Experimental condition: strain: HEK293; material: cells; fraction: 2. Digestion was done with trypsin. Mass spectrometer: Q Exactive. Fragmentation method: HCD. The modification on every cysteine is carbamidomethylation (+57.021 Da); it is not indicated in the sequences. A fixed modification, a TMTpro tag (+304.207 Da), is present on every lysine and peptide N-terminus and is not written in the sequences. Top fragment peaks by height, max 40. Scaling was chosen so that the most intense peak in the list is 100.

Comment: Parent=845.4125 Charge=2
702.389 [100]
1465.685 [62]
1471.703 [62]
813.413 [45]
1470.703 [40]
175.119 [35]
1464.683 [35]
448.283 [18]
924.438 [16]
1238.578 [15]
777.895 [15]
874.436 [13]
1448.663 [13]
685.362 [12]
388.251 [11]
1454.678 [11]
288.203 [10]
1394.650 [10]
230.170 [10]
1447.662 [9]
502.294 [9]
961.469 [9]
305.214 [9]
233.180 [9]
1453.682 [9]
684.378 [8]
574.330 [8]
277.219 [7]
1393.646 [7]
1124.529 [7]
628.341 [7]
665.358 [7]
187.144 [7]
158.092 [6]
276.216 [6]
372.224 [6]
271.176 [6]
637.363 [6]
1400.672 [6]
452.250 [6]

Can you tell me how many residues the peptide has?
The peptide is 12 residues long.

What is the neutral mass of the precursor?
The value is 1688.810 Da, the product of (m/z − 1.00728) and 2.

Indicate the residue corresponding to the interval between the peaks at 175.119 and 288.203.
They sit 113.084 apart, and that matches leucine or isoleucine (L/I) (residue mass 113.084).

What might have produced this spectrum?
M[Oxidation]NYSGDQGQTIR 99%

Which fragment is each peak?
158.092  y1-NH3
175.119  y1
271.176  y2-NH3
288.203  y2
305.214  tag ion
372.224  y3-NH3
452.250  b1
502.294  b2-CH4SO
574.330  y5
665.358  b3-CH4SO
684.378  y6-H2O
685.362  y6-NH3
702.389  y6
813.413  precursor-CH4SO++
874.436  y8
924.438  b6-CH4SO
961.469  y9
1124.529  y10
1238.578  y11

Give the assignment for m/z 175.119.
You are looking at y1 at m/z 175.119, which corresponds to the last residue (R), charge 1+.

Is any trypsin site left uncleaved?
None were missed.

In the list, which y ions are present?
y1, y2, y5, y6, y8, y9, y10 and y11.